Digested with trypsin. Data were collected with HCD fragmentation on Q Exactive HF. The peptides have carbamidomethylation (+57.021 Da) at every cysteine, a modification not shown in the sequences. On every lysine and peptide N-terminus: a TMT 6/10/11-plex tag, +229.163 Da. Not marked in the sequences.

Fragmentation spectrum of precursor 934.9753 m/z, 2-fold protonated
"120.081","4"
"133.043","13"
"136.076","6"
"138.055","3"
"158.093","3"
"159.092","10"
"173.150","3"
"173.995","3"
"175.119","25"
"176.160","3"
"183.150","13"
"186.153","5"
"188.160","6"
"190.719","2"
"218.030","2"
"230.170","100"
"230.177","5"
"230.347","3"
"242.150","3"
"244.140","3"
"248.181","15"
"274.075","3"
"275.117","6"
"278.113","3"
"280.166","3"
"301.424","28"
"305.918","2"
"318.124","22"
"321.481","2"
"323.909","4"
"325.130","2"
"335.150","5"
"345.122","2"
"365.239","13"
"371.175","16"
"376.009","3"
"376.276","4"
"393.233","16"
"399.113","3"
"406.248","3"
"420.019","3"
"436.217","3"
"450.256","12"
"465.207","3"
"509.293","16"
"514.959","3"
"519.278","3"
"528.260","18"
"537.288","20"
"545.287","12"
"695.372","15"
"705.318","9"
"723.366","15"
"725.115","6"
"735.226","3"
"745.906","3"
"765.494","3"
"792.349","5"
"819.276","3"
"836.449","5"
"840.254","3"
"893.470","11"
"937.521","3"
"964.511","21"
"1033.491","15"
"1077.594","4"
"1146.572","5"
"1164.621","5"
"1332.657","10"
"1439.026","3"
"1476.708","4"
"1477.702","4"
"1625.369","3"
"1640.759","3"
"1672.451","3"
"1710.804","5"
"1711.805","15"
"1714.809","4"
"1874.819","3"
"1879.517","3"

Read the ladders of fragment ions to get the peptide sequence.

Precursor (2+) at m/z 934.9753: neutral mass 1867.936 Da.

Starting from water plus a proton (19.018), the y series reads from the C-terminus:
y1 175.119: +156.101 = R
y2 335.150: +160.031 = C(+57.02)
y4 545.287: +210.137 = maybe L/I + P; order not shown
y5 705.318: +160.031 = C(+57.02)
y6 792.349: +87.031 = S
y? 1033.491: +241.142 = maybe L/I + Q; order not shown
y? 1146.572: +113.081 = L/I
y? 1332.657: +186.085 = W
y? 1476.708: +144.051 = maybe G + S; order not shown
Spacing between the final y ion and MH+: 392.24 = Y with the terminal +229.16

The b-ion series, read from the N-terminus, with a start of 1.007 (one proton):
b1 393.233: +392.226 = Y with the terminal +229.16
b2 450.256: +57.023 = G
b3 537.288: +87.032 = S
b4 723.366: +186.078 = W
b5 836.449: +113.083 = L/I
b6 893.470: +57.021 = G
b7 964.511: +71.041 = A
b8 1077.594: +113.083 = L/I
b9 1164.621: +87.027 = S

Partial sequence: YGSWLGALSC[210.137 Da]CR. L stands for leucine or isoleucine, which have the same mass.

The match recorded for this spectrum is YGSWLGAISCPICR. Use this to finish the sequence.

210.137 = PI (calculated 210.137)
The peptide's calculated mass is 1867.928 Da.

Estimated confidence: 99%
Ion assignments:
whole tag 230.170
y1 175.119
y2-NH3 318.124
b7 964.511
b3 537.288
y4-NH3 528.260
b1 393.233
a3 509.293
internal-CPI 371.175
a4 695.372
y9 1033.491
b4 723.366
a1 365.239
immonium C(cam) 133.043
y4 545.287
b2 450.256
b6 893.470
immonium W 159.092
y11 1332.657
y5 705.318
immonium Y 136.076
y6 792.349
y2 335.150
b5 836.449
b9 1164.621
y10 1146.572
b8 1077.594
y13 M+1 1477.702
y13 1476.708
internal-LGA 242.150
y1-NH3 158.093
b3-H2O 519.278
internal-SCP 345.122